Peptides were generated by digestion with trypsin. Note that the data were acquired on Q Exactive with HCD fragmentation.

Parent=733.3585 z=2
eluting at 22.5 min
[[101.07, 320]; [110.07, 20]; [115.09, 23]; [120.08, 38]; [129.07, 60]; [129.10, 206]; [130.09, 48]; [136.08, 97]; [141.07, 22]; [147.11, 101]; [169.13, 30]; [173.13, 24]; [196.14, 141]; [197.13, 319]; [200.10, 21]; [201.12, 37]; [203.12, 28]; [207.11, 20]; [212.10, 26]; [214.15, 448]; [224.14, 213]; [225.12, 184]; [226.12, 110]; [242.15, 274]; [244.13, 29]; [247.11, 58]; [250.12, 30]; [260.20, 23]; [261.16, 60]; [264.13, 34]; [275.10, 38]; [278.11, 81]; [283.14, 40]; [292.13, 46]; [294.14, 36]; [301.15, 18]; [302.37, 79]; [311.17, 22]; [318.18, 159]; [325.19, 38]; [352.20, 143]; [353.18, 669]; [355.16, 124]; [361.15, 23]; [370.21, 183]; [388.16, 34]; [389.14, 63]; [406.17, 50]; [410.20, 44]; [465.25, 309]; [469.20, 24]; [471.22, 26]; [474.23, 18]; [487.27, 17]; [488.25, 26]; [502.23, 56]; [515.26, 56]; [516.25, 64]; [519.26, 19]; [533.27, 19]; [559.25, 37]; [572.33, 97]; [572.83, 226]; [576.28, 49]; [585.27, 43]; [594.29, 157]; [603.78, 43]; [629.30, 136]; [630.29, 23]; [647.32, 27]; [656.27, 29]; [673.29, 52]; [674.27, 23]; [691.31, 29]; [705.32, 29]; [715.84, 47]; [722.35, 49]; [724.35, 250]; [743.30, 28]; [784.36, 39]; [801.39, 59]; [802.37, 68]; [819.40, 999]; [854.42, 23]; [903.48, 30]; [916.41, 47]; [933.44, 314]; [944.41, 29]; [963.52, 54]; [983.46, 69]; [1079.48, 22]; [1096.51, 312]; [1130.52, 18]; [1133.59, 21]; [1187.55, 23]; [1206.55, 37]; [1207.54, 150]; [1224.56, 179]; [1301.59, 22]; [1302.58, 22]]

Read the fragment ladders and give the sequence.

The 2+ precursor ion, m/z 733.3585, has neutral mass 1464.702 Da.

y ladder (C-terminus first), start = water + proton (19.018):
y1 147.11: +128.09 = K
y2 261.16: +114.05 = N
y3 318.18: +57.02 = G
y4 465.25: +147.07 = F
y5 594.29: +129.04 = E
y6 722.35: +128.06 = Q
y7 819.40: +97.05 = P
y8 933.44: +114.04 = N
y9 1096.51: +163.07 = Y
y10 1224.56: +128.05 = Q
Last y ion to whole peptide (MH+): 241.15 = a gap that fits L/I + Q (order open)

b series, N-terminal residue first, counted from a proton (1.007):
b2 242.15: +241.14 = a gap that fits L/I + Q (order open)
b3 370.21: +128.06 = Q
b4 533.27: +163.06 = Y
b5 647.32: +114.05 = N

These steps get as far as [241.14 Da]QYNPQEFGNK, leaving the gaps open.

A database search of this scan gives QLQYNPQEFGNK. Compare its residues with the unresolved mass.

The gap of 241.14 is QL, calculated 241.143.
Total: 1464.700 Da calculated, 1464.702 Da from the precursor.

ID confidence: 99%
Peaks accounted for: y7 819.40, b3-NH3 353.18, a2 214.15, a1 101.07, y8 933.44, y9 1096.51, y4 465.25, b2 242.15, precursor-H2O^2 724.35, b2-H2O 224.14, y1-H2O 129.10, b2-NH3 225.12, b3 370.21, y10 1224.56, y3 318.18, y5 594.29, y10-NH3 1207.54, b3-H2O 352.20, b5-H2O 629.30, internal PQE 355.16, internal PQ 226.12, y1 147.11, immonium Y 136.08, internal YN 278.11, b8-H2O 983.46, y7-NH3 802.37, b4-NH3 516.25, y2 261.16, y7-H2O 801.39, b4-H2O 515.26, internal PQEF 502.23, internal PQEFGN 673.29, internal QYN 406.17, y6 722.35, y5-H2O 576.28, y1-NH3 130.09, y8-NH3 916.41, internal QY 292.13, y7^2 410.20, y10-H2O^2 603.78, immonium F 120.08, y10-H2O 1206.55, internal PQEFG 559.25, internal QY-CO 264.13, internal YN-CO 250.12, y2-NH3 244.13, y6-NH3 705.32, b5 647.32, internal NP 212.10, internal NPQE 469.20, b5-NH3 630.29, b10-H2O 1187.55, b7-H2O 854.42, b11-NH3 1302.58, b11-H2O 1301.59, y9-NH3 1079.48, b4 533.27, internal LQYN 519.26, y3-NH3 301.15, b9-H2O 1130.52